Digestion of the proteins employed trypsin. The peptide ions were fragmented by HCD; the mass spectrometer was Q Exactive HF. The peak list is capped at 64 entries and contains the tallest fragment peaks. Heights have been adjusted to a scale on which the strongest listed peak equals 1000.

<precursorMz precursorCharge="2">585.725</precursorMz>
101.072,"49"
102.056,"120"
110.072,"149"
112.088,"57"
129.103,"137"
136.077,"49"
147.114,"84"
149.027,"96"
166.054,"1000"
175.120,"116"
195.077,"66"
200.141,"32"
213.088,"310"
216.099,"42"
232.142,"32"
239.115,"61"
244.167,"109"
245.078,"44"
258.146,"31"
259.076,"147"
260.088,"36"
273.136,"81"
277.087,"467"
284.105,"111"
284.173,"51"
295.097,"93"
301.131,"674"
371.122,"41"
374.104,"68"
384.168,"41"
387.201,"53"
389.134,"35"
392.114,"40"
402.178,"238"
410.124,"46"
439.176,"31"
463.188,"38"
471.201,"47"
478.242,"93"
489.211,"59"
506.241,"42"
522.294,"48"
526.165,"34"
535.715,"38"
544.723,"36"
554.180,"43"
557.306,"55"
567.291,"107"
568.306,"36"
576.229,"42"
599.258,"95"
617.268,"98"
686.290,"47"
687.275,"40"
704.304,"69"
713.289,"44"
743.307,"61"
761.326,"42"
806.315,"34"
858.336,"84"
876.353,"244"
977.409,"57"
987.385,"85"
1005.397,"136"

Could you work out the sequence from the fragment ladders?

For precursor m/z 585.725 and charge 2+: neutral mass 1169.435 Da.

y series read C-terminus first; origin at water plus a proton (19.018):
y1 166.054: +147.036 = M(+15.99)
y2 295.097: +129.043 = E
y3 410.124: +115.027 = D
y5 554.180: +144.056 = maybe G + S; order not shown
Step from the last y ion to MH+: 616.26 = unidentified residues

b ions read from the N-terminal end; the starting point is a proton (1.007):
b2 301.131: +300.124 = maybe H + Y, or N + W; order not shown
b3 402.178: +101.047 = T
b4 489.211: +87.033 = S
b5 617.268: +128.057 = Q
b6 704.304: +87.036 = S
b7 761.326: +57.022 = G
b8 876.353: +115.027 = D
b9 1005.397: +129.044 = E
From the final b ion to the full peptide (MH+, water subtracted): 147.04 = M(+15.99)

These singly charged ions give only part of the sequence: [300.124]TSQSGDEM[Oxidation].

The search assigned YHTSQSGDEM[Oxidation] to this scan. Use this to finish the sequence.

YH weighs 300.122, for the gap of 300.124.
Peptide mass: 1169.430 Da (calculated).

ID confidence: very strong
Fragment ions:
m/z 101.072: immonium Q
m/z 102.056: immonium E
m/z 110.072: immonium H
m/z 136.077: immonium Y
m/z 166.054: y1
m/z 216.099: SQ internal
m/z 239.115: HT internal
m/z 245.078: DE internal
m/z 260.088: SGD internal
m/z 273.136: a2
m/z 277.087: y2-H2O
m/z 295.097: y2
m/z 301.131: b2
m/z 384.168: b3-H2O
m/z 389.134: SGDE internal
m/z 392.114: y3-H2O
m/z 402.178: b3
m/z 410.124: y3
m/z 471.201: b4-H2O
m/z 489.211: b4
m/z 554.180: y5
m/z 599.258: b5-H2O
m/z 617.268: b5
m/z 686.290: b6-H2O
m/z 687.275: b6-NH3
m/z 704.304: b6
m/z 743.307: b7-H2O
m/z 761.326: b7
m/z 806.315: y8-CH4SO
m/z 858.336: b8-H2O
m/z 876.353: b8
m/z 987.385: b9-H2O
m/z 1005.397: b9